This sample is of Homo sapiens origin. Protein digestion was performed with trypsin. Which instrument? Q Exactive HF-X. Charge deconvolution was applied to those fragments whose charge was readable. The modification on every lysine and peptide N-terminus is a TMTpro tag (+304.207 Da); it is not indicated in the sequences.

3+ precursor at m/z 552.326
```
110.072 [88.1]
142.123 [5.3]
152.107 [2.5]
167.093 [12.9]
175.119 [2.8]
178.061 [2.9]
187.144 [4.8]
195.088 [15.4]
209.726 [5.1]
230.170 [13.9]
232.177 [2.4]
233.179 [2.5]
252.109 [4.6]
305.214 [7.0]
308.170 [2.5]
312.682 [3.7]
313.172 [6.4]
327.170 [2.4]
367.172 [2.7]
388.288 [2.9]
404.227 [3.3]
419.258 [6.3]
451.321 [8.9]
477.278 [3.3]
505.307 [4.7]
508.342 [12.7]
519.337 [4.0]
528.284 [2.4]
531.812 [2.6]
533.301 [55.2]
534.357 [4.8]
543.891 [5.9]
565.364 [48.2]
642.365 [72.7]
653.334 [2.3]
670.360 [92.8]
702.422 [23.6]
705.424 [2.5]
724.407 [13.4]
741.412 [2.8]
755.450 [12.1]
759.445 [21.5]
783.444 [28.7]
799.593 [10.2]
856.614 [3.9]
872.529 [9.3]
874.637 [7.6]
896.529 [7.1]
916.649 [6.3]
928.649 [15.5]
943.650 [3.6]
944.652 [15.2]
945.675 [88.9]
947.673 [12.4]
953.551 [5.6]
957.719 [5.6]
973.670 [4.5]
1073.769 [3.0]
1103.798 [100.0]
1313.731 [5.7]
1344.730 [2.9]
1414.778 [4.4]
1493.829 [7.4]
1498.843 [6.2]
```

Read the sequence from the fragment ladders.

Neutral mass 1653.956 Da (precursor m/z 552.326, 3+).

y ladder, read from the C-terminal end, beginning with water plus a proton (19.018):
y1 451.321: +432.303 = K(+304.21)
y2 508.342: +57.021 = G
y3 565.364: +57.022 = G
y4 702.422: +137.058 = H
y5 759.445: +57.023 = G
y6 872.529: +113.084 = L/I
Beyond the last y ion, up to the whole peptide (MH+): 782.43 = unidentified residues

b fragments, read from the N-terminus, starting with one proton (1.007):
b1 419.258: +418.251 = N with the terminal +304.21
b2 533.301: +114.043 = N
b3 670.360: +137.059 = H
b4 783.444: +113.084 = L/I
b5 896.529: +113.085 = L/I
b6 953.551: +57.022 = G

NNHLLGHGGK, calculated mass 1653.956 Da, is the peptide that was matched. The masses do not tell L from I, so that choice is not read from the ladders.

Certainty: 0.99
Ions assigned: 451.321 is y1 +K; 508.342 is y2 +G; 565.364 is y3 +G; 702.422 is y4 +H; 759.445 is y5 +G; 872.529 is y6 +L; 419.258 is b1 +N; 533.301 is b2 +N; 670.360 is b3 +H; 783.444 is b4 +L; 896.529 is b5 +L; 953.551 is b6 +G; 477.278 is b6++; 653.334 is b3-NH3; 327.170 is b3-NH3++; 505.307 is a2; 642.365 is a3; 755.450 is a4; 167.093 is internal-GH-CO; 195.088 is internal-GH; 252.109 is internal-NH; 308.170 is internal-LGH; 110.072 is imm. H; 305.214 is intact tag